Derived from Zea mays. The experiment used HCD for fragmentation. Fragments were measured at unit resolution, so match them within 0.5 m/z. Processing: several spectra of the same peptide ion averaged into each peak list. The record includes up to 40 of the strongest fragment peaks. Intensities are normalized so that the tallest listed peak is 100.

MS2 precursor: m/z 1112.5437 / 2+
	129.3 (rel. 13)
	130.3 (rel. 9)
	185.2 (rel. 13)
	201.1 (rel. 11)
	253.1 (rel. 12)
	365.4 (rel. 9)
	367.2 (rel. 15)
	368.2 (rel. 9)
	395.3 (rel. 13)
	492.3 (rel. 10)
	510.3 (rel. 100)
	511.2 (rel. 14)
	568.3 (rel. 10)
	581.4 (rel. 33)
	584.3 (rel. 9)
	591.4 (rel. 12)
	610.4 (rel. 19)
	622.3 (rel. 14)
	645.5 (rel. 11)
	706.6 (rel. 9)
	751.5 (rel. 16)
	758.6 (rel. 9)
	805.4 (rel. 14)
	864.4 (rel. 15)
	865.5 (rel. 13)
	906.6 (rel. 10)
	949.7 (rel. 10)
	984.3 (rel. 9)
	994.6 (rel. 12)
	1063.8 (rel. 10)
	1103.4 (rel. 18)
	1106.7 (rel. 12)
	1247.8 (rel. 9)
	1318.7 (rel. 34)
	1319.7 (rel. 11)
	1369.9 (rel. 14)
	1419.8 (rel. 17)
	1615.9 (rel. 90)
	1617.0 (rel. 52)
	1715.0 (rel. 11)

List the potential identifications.
1. AADHDVPVTPDEIIESGLMSK (almost certain)

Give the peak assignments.
129.3,y1-H2O
365.4,y3
367.2,a4
395.3,b4
492.3,b5-H2O
510.3,b5
511.2,b5 M+1
581.4,a6
591.4,b6-H2O
622.3,y6
706.6,b7
751.5,y7
805.4,b8
864.4,y8
906.6,b9 or y17-H2O++
984.3,y18++
1103.4,parent-H2O++
1106.7,y10
1318.7,y12
1319.7,y12 M+1
1419.8,y13
1615.9,y15
1617.0,y15 M+1
1715.0,y16

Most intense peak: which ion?
m/z 510.3 is due to b5, that is, the first 5 residues (AADHD), charge 1+.